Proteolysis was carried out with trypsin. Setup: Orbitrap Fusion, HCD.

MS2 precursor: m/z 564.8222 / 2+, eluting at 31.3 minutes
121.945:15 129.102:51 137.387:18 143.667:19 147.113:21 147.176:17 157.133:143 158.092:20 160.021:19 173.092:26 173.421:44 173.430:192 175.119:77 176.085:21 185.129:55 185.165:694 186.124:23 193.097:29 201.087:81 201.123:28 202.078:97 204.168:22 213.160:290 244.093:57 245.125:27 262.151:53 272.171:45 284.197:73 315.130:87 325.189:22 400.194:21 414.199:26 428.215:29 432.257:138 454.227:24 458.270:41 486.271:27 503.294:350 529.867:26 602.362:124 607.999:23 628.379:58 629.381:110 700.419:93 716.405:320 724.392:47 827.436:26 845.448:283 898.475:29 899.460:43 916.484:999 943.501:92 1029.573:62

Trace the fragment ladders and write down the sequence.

Taking the precursor at m/z 564.8222 with its charge of 2+, we get a neutral mass of 1127.630 Da.

With water plus a proton (19.018) as the starting point, the y ladder from the C-terminus reads:
y1 175.119: +156.101 = R
y2 262.151: +87.032 = S
y4 432.257: +170.106 = possibly A + V, or G + L/I (order not shown)
y5 503.294: +71.037 = A
y6 602.362: +99.068 = V
y7 716.405: +114.043 = N
y8 845.448: +129.043 = E
y9 916.484: +71.036 = A
y10 1029.573: +113.089 = L/I
Spacing between the final y ion and MH+: 99.06 = V

b-ion ladder, read starting at the N-terminus, from a single proton (1.007):
b2 213.160: +212.153 = possibly L/I + V (order not shown)
b3 284.197: +71.037 = A

Sequence with mass gaps: VLAENVA[170.106 Da]SR. Mass does not tell L from I, so L stands for either.

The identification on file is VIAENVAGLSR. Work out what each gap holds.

170.106 Da is GL, whose residues add up to 170.106.
Calculated mass 1127.630 Da; observed 1127.630 Da.

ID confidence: very high
Assigned peaks: y1+ at 175.119 | y2+ at 262.151 | y4+ at 432.257 | y5+ at 503.294 | y6+ at 602.362 | y7+ at 716.405 | y8+ at 845.448 | y9+ at 916.484 | y10+ at 1029.573 | b2+ at 213.160 | b3+ at 284.197 | y1-NH3+ at 158.092 | y2-NH3+ at 245.125 | y5-NH3+ at 486.271 | y8-H2O+ at 827.436 | y9-H2O+ at 898.475 | y9-NH3+ at 899.460 | a2+ at 185.165 | IA-CO internal at 157.133 | AE-CO internal at 173.092 | IA internal at 185.129 | AE internal at 201.087 | LS internal at 201.123 | EN internal at 244.093 | AEN internal at 315.130 | AENV internal at 414.199 | IAEN internal at 428.215